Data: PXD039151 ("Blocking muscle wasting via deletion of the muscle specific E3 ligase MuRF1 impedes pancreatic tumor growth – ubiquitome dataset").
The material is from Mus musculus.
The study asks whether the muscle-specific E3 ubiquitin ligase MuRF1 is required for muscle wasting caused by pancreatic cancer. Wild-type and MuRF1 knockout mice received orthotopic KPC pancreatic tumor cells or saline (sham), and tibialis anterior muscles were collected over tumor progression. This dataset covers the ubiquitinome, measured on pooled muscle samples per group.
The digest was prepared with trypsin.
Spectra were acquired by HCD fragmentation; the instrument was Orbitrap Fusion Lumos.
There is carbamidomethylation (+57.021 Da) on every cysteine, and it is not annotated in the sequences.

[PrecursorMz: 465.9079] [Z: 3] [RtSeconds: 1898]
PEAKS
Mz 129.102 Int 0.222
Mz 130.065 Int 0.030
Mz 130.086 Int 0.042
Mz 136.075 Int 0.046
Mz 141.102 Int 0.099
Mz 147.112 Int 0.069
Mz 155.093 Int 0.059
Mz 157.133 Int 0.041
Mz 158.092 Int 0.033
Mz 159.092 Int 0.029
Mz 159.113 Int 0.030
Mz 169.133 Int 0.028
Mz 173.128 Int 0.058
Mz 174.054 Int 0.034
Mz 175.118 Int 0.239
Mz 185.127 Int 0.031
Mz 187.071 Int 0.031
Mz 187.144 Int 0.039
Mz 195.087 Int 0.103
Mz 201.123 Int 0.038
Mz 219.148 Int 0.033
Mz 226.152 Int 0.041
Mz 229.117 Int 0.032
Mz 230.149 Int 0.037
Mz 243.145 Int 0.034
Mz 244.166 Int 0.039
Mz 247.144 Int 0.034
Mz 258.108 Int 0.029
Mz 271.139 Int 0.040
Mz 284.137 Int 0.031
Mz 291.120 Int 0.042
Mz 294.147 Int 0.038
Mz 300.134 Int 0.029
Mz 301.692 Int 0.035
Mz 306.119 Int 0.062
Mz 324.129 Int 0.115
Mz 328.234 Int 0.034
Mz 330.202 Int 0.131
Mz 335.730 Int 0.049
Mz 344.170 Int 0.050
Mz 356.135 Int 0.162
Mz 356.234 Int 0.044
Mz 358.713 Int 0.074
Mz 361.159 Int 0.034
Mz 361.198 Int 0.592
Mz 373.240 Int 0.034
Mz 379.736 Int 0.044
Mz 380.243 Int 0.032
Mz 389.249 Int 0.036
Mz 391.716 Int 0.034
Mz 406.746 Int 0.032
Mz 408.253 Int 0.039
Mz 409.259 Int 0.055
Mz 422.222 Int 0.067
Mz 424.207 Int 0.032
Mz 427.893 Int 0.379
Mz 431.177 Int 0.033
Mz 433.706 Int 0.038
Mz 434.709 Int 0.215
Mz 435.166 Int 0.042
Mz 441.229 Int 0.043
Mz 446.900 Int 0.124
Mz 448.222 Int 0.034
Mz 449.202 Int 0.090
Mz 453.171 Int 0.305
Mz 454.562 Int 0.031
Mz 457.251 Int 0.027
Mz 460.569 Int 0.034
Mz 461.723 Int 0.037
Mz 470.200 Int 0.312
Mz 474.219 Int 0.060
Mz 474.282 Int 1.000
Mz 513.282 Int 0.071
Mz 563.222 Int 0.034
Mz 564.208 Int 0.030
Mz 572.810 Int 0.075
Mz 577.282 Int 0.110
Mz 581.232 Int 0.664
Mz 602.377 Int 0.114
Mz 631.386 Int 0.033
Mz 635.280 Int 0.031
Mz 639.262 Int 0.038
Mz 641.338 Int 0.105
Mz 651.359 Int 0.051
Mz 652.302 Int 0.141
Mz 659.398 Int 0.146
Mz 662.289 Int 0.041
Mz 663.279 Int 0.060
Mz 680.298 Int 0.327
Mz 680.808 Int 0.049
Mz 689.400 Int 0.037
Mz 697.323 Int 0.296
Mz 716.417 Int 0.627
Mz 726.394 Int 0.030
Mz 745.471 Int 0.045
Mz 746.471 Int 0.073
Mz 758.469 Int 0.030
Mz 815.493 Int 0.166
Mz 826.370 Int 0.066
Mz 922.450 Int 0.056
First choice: HGEEQVK(+114.04)IWR (prob. 99%)
Modifications: a diglycine remnant of ubiquitin on K7
Chemical formula: C61H94N20O18
Calculated monoisotopic mass: 1394.7055 Da
Matched intensity: 50%
Bond coverage: 8 of 9
Protein match: Phosphoglycerate mutase 2 (Pgam2, O70250)
Residues: 107-116
Organism: Mus musculus
Precursor neutral mass: 1394.702 Da
Residues whose order the peaks leave open: H1-G2
Ions assigned:
474.282 y3
581.232 b5
716.417 y4
361.198 y2
680.298 b6
453.171 b4
175.118 y1
815.493 y5
652.302 a6
324.129 b3
195.087 b2
358.713 y4 2+
306.119 b3-H2O
663.279 b6-NH3
344.170 y2-NH3
435.166 b4-H2O
291.120 b5 2+
662.289 b6-H2O
408.253 y5 2+
461.723 b7 2+
563.222 b5-H2O
158.092 y1-NH3
187.071 GE internal
564.208 b5-NH3
258.108 EQ internal
159.092 immonium W
457.251 y3-NH3